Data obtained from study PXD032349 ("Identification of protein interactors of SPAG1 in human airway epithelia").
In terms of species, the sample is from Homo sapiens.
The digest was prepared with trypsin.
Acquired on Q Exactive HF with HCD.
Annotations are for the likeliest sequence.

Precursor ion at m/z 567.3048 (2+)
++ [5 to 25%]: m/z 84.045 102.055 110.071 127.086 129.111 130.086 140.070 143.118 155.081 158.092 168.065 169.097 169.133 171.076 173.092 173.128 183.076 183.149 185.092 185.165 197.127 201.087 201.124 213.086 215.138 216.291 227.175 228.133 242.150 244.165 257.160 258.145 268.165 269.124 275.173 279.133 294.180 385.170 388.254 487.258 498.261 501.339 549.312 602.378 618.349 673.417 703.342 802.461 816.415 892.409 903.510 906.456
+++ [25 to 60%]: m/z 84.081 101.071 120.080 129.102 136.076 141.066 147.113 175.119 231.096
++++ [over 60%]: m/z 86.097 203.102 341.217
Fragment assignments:
147.113: y1
275.173: y2
388.254: y3
501.339: y4
602.378: y5
673.417: y6
802.461: y7
903.510: y8
231.096: b2
129.102: y1-18
130.086: y1-17
257.160: y2-18
258.145: y2-17
213.086: b2-18
203.102: a2
84.045: immonium E-18
84.081: immonium K-17
86.097: immonium L/I
101.071: immonium Q
102.055: immonium E
Leading candidate: TETEATLLQK
Confidence: very strong
Modified residues: none | Precursor mass error: -2.2 ppm | Intensity explained: 46% | Backbone bonds with an ion: 8 of 9 | Protein's organism: Homo sapiens | Precursor neutral mass: 1132.595 Da